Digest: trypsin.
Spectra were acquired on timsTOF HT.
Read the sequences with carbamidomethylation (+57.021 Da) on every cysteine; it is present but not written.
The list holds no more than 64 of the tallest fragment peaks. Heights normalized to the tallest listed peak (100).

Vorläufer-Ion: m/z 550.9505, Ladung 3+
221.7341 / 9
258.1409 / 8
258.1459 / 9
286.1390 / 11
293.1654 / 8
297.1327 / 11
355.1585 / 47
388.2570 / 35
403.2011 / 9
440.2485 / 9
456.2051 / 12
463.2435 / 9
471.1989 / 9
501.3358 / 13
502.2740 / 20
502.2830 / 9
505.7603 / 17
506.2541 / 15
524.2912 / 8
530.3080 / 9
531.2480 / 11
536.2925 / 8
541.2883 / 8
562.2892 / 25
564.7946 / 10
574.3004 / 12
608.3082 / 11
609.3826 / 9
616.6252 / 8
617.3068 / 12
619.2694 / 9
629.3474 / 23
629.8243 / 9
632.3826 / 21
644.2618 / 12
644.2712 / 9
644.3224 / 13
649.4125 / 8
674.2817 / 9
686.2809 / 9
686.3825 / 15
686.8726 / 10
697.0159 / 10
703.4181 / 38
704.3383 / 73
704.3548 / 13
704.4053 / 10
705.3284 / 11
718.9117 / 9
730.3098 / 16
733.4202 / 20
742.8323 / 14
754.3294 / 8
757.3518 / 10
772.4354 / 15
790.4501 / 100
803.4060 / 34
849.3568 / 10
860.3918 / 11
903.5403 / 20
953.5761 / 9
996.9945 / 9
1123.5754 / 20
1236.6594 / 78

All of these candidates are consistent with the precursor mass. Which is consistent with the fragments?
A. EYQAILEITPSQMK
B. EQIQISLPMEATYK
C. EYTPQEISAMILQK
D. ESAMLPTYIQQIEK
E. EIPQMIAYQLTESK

Answer: C
Totals of matched b and y ions: 0 for A, 0 for B, 8 for C, 0 for D and 0 for E.

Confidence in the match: very high, 99%
Marked peaks: y7+ 790.4501 | y6+ 703.4181 | y3+ 388.2570 | y11++ 629.3474 | y5+ 632.3826 | y8+ 903.5403 | b6-H2O+ 730.3098 | y6-NH3+ 686.3825 | y7-H2O+ 772.4354 | y4+ 501.3358 | internal ISAM 403.2011 | y2-NH3+ 258.1459 | b5+ 619.2694